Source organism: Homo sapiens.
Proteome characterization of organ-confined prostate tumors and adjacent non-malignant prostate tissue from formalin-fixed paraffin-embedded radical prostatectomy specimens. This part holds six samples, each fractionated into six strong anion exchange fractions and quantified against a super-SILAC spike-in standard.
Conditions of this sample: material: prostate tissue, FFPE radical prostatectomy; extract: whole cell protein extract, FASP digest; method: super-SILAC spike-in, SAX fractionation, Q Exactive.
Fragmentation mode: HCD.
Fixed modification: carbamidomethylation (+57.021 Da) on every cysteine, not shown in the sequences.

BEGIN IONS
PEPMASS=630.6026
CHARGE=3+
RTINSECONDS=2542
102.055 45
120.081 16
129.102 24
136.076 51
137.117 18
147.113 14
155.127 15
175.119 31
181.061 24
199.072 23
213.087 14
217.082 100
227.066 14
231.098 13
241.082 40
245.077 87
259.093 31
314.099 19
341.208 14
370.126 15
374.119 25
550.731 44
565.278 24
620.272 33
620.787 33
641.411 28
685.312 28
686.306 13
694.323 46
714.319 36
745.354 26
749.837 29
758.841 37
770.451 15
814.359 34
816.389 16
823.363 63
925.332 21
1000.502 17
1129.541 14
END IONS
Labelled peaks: y1 = 175.119, y6 = 641.411, y7 = 770.451, y9 = 1000.502, y10 = 1129.541, y10++ = 565.278, y12++ = 694.323, y13++ = 758.841, y14++ = 823.363, b2 = 245.077, b3 = 374.119, y12-H2O++ = 685.312, y13-H2O++ = 749.837, y14-H2O++ = 814.359, b2-H2O = 227.066, a2 = 217.082, int(EE-CO) = 231.098, int(EE-H2O) = 241.082, int(EE) = 259.093, Imm-E = 102.055
First choice: DEEEEEEDDEGPALKR, almost certain
PTMs: none | Molecular formula: C75H116N20O37 | Theoretical neutral mass: 1888.7810 Da | Mass error: +2.6 ppm | Backbone bonds with an ion: 8 of 15